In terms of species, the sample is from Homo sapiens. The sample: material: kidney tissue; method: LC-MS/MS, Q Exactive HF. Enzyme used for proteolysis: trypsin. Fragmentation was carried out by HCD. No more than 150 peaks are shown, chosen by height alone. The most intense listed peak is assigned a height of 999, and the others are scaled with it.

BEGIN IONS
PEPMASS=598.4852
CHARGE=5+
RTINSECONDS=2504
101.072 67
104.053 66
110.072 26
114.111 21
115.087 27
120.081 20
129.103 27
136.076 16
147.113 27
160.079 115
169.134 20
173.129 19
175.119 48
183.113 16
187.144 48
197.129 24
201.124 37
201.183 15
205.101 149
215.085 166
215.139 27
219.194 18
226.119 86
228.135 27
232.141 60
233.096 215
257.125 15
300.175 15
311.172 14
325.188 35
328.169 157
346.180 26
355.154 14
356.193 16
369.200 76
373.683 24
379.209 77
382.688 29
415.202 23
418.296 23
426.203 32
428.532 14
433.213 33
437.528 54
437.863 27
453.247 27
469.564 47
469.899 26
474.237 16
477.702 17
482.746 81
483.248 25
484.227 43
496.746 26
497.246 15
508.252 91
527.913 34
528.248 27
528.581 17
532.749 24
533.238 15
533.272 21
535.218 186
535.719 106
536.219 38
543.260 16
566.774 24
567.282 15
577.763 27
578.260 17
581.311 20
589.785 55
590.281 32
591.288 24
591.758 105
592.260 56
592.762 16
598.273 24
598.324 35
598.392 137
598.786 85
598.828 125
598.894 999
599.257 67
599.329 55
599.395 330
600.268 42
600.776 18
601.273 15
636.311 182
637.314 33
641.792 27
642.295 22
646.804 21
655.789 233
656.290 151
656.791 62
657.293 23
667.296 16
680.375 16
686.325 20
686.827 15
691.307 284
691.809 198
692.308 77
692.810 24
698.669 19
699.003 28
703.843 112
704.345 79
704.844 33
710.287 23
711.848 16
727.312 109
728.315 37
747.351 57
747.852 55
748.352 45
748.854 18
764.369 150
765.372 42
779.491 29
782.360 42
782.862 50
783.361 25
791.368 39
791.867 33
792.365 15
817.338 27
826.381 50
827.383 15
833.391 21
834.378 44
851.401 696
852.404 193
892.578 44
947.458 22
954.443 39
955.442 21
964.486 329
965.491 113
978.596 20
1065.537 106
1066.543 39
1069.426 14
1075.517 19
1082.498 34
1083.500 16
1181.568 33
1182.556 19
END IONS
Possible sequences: {"RHC(cam)AYEHDIQALSPQVQQVQDDGHR picked at isotope +1": "probable"}
PTMs: carbamidomethylation on C3; Calculated monoisotopic mass: 2986.3852 Da; Share of listed intensity explained: 32%; Bond coverage: 15 of 24; Species: Homo sapiens; Neutral mass: 2987.390 Da (M+1 peak)
Annotation: b11++ at 691.307, b10++ at 655.789, b11++ M+1 at 691.809, b8++ at 535.218, b10++ M+1 at 656.290, y12++ at 703.843, y6 at 727.312, b8++ M+1 at 535.719, b9++ at 591.758, y12++ M+1 at 704.345, b11++ M+2 at 692.308, y3 at 369.200, imm. Q at 101.072, b10++ M+2 at 656.791, b9++ M+1 at 592.260, b10+++ at 437.528, b13-H2O++ M+1 at 782.862, y7 at 826.381, y1 at 175.119, y12+++ at 469.564, y4 at 484.227, b13-H2O++ at 782.360, b13++ at 791.368, y8 at 954.443, b8++ M+2 at 536.219, y6 M+1 at 728.315, int. PQV at 325.188, y9 at 1082.498, b13+++ at 527.913, b13++ M+1 at 791.867, y10 at 1181.568, y12++ M+2 at 704.844, a3 at 426.203, b6 at 817.338, int. PQVQ at 453.247, b13+++ M+1 at 528.248, b10+++ M+1 at 437.863, y12+++ M+1 at 469.899, imm. H at 110.072, b13-H2O++ M+2 at 783.361, b11++ M+3 at 692.810, y9-H2O++ at 532.749, y6-NH3 at 710.287, b10++ M+3 at 657.293, y11-NH3++ at 646.804, y8 M+1 at 955.442, b7++ at 477.702, b13+++ M+2 at 528.581, int. PQVQQV at 680.375, b9++ M+2 at 592.762, y9 M+1 at 1083.500, imm. Y at 136.076, int. QVQ at 356.193, y9-NH3++ at 533.238, b13++ M+2 at 792.365, y7 M+1 at 827.383, b8 at 1069.426, y6-H2O++ at 355.154